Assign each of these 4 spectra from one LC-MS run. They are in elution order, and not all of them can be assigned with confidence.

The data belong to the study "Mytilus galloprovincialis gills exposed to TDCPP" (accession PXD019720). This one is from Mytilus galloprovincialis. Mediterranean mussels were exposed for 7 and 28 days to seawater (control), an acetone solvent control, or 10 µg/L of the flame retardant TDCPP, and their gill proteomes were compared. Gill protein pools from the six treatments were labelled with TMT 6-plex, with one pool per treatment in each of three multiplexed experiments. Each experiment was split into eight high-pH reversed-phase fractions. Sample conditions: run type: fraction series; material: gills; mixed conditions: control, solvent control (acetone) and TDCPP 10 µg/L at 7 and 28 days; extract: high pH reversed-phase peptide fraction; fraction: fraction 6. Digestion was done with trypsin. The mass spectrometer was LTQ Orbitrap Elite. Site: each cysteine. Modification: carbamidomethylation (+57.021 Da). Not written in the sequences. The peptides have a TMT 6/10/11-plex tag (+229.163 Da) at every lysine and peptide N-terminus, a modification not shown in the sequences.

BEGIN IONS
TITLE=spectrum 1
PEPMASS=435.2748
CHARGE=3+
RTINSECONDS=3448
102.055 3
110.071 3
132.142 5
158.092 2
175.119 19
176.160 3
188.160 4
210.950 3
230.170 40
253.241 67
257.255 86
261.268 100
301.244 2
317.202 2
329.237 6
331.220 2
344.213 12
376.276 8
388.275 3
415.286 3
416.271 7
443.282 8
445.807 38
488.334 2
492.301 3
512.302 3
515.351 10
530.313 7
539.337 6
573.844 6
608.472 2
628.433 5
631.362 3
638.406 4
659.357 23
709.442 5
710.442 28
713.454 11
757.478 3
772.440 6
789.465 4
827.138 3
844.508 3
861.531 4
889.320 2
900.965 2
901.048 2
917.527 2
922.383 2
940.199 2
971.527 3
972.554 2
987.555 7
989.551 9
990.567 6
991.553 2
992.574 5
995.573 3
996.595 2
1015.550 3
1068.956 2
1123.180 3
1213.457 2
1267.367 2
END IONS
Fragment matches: 175.119 y_1, 861.531 y_5, 344.213 b_1, 443.282 b_2, 530.313 b_3, 659.357 b_4, 772.440 b_5, 158.092 y_1-NH3, 515.351 y_2-NH3, 628.433 y_3-NH3, 757.478 y_4-NH3, 844.508 y_5-NH3, 512.302 b_3-H2O, 415.286 a_2, 631.362 a_4, 102.055 imm(E), 230.170 cleaved tag
Likeliest peptide: NVSELKR
Confidence: high
Mods: only the fixed ones
Residues the ladder does not order: none

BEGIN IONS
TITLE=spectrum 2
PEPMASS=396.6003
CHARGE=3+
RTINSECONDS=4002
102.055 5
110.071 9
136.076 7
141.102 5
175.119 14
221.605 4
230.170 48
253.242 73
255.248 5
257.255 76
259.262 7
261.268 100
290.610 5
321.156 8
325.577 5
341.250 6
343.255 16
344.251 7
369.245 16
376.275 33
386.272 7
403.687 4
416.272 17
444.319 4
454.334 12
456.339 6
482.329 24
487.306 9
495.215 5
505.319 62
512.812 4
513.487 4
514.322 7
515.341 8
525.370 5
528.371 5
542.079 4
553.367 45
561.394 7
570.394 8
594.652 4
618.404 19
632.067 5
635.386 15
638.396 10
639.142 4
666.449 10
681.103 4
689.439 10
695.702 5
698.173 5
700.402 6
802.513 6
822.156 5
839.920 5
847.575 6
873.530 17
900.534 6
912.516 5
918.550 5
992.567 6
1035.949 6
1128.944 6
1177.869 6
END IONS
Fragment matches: nothing assigned
Likeliest peptide: unassigned

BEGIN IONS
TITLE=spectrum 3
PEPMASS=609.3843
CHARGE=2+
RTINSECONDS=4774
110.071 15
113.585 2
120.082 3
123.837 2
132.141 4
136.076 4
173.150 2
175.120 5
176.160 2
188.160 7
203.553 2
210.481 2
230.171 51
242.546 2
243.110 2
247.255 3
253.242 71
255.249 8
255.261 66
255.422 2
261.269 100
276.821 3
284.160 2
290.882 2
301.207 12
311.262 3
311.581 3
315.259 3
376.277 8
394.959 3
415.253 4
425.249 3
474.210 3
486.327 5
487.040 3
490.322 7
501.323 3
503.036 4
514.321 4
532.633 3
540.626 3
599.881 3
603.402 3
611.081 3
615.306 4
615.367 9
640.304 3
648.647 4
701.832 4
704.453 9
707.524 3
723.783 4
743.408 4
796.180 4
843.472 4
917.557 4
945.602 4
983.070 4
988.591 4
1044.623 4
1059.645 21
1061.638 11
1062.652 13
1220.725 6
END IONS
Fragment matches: 376.277 y_1, 490.322 y_2, 603.402 y_3, 704.453 y_4, 917.557 y_6, 301.207 b_1, 415.253 b_2, 514.321 b_3, 615.367 b_4, 486.327 a_3, 230.171 cleaved tag
Likeliest peptide: ANVTLNK
Confidence: low
Other candidates: ANVTINK (low)
The I/L forms fit the peaks equally well.

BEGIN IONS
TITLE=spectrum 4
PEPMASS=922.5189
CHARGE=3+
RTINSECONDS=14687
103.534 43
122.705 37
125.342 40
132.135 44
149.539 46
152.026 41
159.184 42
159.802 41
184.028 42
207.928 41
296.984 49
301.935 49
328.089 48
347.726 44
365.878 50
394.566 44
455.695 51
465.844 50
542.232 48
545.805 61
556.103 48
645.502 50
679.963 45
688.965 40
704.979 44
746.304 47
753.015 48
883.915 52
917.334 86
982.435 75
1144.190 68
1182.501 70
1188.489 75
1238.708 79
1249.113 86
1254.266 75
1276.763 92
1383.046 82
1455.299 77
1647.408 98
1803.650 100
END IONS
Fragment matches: nothing assigned
Likeliest peptide: no peptide assigned